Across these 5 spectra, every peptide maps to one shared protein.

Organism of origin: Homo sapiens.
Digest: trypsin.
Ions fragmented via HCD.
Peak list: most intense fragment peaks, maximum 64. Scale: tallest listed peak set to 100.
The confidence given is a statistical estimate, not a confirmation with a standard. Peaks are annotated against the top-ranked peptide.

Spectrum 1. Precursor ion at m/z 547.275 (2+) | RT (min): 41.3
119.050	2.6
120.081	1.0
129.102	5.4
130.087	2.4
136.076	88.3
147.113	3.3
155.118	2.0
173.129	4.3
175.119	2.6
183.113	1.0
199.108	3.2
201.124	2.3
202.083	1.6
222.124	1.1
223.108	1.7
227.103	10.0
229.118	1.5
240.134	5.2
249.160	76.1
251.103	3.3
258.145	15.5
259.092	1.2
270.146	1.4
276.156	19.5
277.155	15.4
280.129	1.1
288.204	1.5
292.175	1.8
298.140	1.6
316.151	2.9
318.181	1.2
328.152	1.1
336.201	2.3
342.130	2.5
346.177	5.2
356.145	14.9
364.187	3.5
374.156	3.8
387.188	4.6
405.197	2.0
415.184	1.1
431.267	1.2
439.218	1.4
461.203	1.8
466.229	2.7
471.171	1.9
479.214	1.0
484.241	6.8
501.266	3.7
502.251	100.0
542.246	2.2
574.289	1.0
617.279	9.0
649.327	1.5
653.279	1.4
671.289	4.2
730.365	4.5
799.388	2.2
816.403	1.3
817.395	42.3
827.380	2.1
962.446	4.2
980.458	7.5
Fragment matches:
y(1)+ +K 147.113
y(2)+ +Q[Deamidated] 276.156
y(3)+ +E 405.197
y(4)+ +P 502.251
y(5)+ +D 617.279
y(6)+ +L 730.365
y(7)+ +S 817.395
y(8)+ +Y 980.458
b(2)+ +LY 277.155
b(3)+ +S 364.187
y(1)-H2O+ 129.102
y(1)-NH3+ 130.087
y(2)-H2O+ 258.145
y(3)-H2O+ 387.188
y(4)-H2O+ 484.241
y(7)-H2O+ 799.388
y(8)-H2O+ 962.446
b(3)-H2O+ 346.177
b(5)-H2O+ 574.289
a(2)+ 249.160
internal SL-CO 173.129
internal SL-H2O 183.113
internal PE-CO 199.108
internal SL 201.124
internal YS-CO 223.108
internal PE 227.103
internal LD 229.118
internal YS 251.103
internal EQ[Deamidated] 259.092
internal SLD-H2O 298.140
internal SLD 316.151
internal DPE 342.130
internal PEQ[Deamidated] 356.145
internal DPEQ[Deamidated] 471.171
internal YSLD 479.214
Y immonium 136.076
Candidate sequences:
1. LYSLDPEQ[Deamidated]K [99%]

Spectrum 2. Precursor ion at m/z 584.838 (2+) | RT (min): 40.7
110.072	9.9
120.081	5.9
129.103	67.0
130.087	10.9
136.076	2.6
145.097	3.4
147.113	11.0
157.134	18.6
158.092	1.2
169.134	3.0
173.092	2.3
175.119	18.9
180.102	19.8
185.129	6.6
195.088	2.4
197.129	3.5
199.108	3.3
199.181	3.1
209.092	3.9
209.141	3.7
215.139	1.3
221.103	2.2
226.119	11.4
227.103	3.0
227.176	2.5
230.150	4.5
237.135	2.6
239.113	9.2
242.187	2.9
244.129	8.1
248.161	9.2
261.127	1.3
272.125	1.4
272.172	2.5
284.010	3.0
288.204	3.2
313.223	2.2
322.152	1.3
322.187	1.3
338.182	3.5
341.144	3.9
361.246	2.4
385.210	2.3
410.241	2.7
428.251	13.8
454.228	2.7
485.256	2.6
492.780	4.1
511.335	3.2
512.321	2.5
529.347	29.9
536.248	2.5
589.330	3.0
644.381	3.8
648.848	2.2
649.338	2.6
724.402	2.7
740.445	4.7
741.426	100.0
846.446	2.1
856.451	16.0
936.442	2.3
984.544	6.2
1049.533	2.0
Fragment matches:
y(1)+ +R 175.119
y(2)+ +I 288.204
y(4)+ +QL 529.347
y(6)+ +PN[Deamidated] 741.426
y(7)+ +D 856.451
y(8)+ +K 984.544
y(8)++ 492.780
b(2)+ +AL 185.129
b(3)+ +K 313.223
b(4)+ +D 428.251
y(1)-NH3+ 158.092
y(4)-H2O+ 511.335
y(4)-NH3+ 512.321
y(6)-NH3+ 724.402
b(4)-H2O+ 410.241
a(2)+ 157.134
internal LI-CO 199.181
internal LI 227.176
internal LK 242.187
internal KD 244.129
internal PN[Deamidated]Q 341.144
internal PN[Deamidated]QL 454.228
Candidate sequences:
1. ALKDPN[Deamidated]QLIR [99%]

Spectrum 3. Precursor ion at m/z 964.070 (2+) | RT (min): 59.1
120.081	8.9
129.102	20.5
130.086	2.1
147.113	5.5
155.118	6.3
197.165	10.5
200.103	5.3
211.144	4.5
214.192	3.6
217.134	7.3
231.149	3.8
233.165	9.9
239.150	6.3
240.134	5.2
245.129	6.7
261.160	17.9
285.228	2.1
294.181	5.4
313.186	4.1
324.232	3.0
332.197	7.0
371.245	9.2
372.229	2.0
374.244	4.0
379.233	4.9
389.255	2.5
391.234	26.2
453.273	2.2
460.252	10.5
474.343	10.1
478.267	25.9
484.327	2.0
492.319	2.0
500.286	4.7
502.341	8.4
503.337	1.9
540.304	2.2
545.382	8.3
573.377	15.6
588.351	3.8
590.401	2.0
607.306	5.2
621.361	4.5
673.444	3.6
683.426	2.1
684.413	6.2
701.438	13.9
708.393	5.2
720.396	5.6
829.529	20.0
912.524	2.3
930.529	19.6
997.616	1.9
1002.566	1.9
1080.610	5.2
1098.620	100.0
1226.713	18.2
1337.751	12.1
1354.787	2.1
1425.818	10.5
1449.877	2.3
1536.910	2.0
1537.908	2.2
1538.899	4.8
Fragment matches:
y(1)+ +K 147.113
y(2)+ +F 294.181
y(3)+ +P 391.234
y(4)+ +S 478.267
y(5)+ +E 607.306
y(6)+ +L 720.396
y(8)+ +PL 930.529
y(10)+ +PA 1098.620
y(11)+ +K 1226.713
y(12)+ +Q 1354.787
y(13)+ +A 1425.818
y(14)+ +L 1538.899
b(3)+ +KIF 389.255
b(4)+ +L 502.341
b(5)+ +A 573.377
b(6)+ +Q 701.438
b(7)+ +K 829.529
b(9)+ +PA 997.616
b(13)+ 1449.877
b(14)+ +S 1536.910
y(1)-H2O+ 129.102
y(1)-NH3+ 130.086
y(4)-H2O+ 460.252
y(8)-H2O+ 912.524
y(10)-H2O+ 1080.610
y(12)-NH3+ 1337.751
b(3)-H2O+ 371.245
b(3)-NH3+ 372.229
b(4)-H2O+ 484.327
b(6)-H2O+ 683.426
b(6)-NH3+ 684.413
a(2)+ 214.192
a(4)+ 474.343
a(5)+ 545.382
a(6)+ 673.444
internal AQ 200.103
internal PL 211.144
internal PF-CO 217.134
internal IF-CO 233.165
internal PF 245.129
internal IF 261.160
internal LAQ 313.186
internal FLA 332.197
internal IFL 374.244
internal PAPL 379.233
internal PLLE 453.273
internal PAPLL 492.319
internal PLLES 540.304
internal PAPLLE 621.361
F immonium 120.081
b(14)+ isotope 1537.908
Candidate sequences:
1. KIFLAQKPAPLLESPFK [90%]

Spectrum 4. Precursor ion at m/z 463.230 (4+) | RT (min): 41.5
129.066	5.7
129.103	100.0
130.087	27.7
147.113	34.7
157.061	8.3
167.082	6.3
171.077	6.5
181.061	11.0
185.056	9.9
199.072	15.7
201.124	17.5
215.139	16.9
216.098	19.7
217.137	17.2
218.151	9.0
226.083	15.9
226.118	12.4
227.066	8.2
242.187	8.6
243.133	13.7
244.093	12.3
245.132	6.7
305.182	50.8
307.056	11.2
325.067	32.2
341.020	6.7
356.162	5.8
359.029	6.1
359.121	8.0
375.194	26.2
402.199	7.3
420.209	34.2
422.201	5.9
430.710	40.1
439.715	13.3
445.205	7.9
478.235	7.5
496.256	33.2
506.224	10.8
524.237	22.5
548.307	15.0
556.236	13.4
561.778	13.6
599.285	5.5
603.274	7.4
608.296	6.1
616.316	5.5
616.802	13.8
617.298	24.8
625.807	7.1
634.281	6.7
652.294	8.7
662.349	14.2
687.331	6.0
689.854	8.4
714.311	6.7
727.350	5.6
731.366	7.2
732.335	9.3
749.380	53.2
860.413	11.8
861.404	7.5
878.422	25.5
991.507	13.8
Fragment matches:
y(1)+ +K 147.113
y(2)+ +A 218.151
y(3)+ +S 305.182
y(4)+ +D 420.209
y(5)+ +K 548.307
y(6)+ +N 662.349
y(7)+ +S 749.380
y(7)++ 375.194
y(8)+ +E 878.422
y(8)++ 439.715
y(9)+ +L 991.507
y(9)++ 496.256
y(10)++ +M 561.778
y(11)++ +Q 625.807
y(12)++ +K 689.854
b(2)+ +NE 244.093
b(3)+ +D 359.121
y(1)-H2O+ 129.103
y(1)-NH3+ 130.087
y(2)-NH3+ 201.124
y(4)-H2O+ 402.199
y(7)-H2O+ 731.366
y(8)-H2O+ 860.413
y(8)-NH3+ 861.404
y(8)-H2O++ 430.710
y(11)-H2O++ 616.802
y(11)-NH3++ 617.298
b(2)-H2O+ 226.083
b(2)-NH3+ 227.066
b(8)-NH3++ 478.235
a(2)+ 216.098
internal LE-CO 215.139
internal ML-CO 217.137
internal LK 242.187
internal LE 243.133
internal ML 245.132
internal SNKD 445.205
Candidate sequences:
1. NEDLKQMLESNKDSAK [99%]

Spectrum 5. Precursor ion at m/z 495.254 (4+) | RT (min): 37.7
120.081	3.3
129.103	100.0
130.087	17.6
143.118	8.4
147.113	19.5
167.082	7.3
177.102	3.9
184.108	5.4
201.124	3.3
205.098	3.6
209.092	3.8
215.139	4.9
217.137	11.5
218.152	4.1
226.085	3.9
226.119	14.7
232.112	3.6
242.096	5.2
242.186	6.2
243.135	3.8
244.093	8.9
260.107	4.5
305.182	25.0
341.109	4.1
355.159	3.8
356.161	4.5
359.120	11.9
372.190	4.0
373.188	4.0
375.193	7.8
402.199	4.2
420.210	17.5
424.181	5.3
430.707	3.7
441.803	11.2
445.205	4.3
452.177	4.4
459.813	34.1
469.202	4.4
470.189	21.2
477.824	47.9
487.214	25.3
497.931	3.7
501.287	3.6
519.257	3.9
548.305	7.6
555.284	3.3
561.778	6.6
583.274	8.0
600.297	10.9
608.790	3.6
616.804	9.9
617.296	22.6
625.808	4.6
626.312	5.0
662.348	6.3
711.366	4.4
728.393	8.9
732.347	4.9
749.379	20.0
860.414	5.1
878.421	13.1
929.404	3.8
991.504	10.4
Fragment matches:
y(1)+ +K 147.113
y(2)+ +A 218.152
y(3)+ +S 305.182
y(4)+ +D 420.210
y(5)+ +K 548.305
y(6)+ +N 662.348
y(7)+ +S 749.379
y(7)++ 375.193
y(8)+ +E 878.421
y(9)+ +L 991.504
y(10)++ +M 561.778
y(11)++ +Q 625.808
y(13)+++ +LK 497.931
b(3)+ +KNE 372.190
b(4)+ +D 487.214
b(5)+ +L 600.297
b(6)+ +K 728.393
y(1)-H2O+ 129.103
y(1)-NH3+ 130.087
y(2)-NH3+ 201.124
y(4)-H2O+ 402.199
y(7)-NH3+ 732.347
y(8)-H2O+ 860.414
y(8)-H2O++ 430.707
y(11)-H2O++ 616.804
b(2)-NH3+ 226.119
b(3)-NH3+ 355.159
b(4)-H2O+ 469.202
b(4)-NH3+ 470.189
b(5)-NH3+ 583.274
b(6)-NH3+ 711.366
internal LE-CO 215.139
internal NE-H2O 226.085
internal QM-CO 232.112
internal LK 242.186
internal LE 243.135
internal NE 244.093
internal QM 260.107
internal NED-H2O 341.109
internal NED 359.120
internal QML 373.188
internal SNKD 445.205
internal LKQM 501.287
y(11)++ isotope 626.312
Candidate sequences:
1. KNEDLKQMLESNKDSAK [99%]

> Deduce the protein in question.
AP-3 complex subunit beta-1 (AP3B1, O00203).

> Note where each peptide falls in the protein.
KNEDLKQMLESNKDSAK (43-59), NEDLKQMLESNKDSAK (44-59), ALKDPNQLIR (123-132), LYSLDPEQK (177-185), KIFLAQKPAPLLESPFK (596-612).

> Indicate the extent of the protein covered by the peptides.
The covered part amounts to 53 of 1094 residues (5%).